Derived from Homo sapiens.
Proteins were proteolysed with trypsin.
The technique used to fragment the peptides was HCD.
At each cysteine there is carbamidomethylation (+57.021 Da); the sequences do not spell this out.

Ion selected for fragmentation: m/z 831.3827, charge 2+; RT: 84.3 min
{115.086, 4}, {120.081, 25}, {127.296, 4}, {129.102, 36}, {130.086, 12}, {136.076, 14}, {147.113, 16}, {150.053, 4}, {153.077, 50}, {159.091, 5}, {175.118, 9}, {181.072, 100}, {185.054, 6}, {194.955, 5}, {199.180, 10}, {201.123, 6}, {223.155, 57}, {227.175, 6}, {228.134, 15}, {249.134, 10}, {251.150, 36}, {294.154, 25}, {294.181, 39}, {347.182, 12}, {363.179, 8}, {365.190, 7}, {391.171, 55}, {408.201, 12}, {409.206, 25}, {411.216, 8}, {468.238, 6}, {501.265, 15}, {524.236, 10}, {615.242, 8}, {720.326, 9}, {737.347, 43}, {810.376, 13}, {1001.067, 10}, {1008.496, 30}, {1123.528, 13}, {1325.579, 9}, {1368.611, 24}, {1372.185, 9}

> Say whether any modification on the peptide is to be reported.
Yes, modified as follows: carbamylation on the N-terminus.

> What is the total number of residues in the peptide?
Number of residues: 14.

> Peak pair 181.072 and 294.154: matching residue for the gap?
Measured gap 113.082 versus residue mass 113.084: a match to leucine or isoleucine (L/I).

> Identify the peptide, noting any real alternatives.
(+43.01)-HINMDGTINVDDFK
Certainty: 99%

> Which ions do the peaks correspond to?
147.113: y1
294.181: y2
409.206: y3
524.236: y4
737.347: y6
1008.496: y9
1123.528: y10
181.072: b1
294.154: b2
408.201: b3
129.102: y1-H2O
130.086: y1-NH3
720.326: y6-NH3
391.171: b3-NH3
153.077: a1
228.134: int(IN)
120.081: imm. F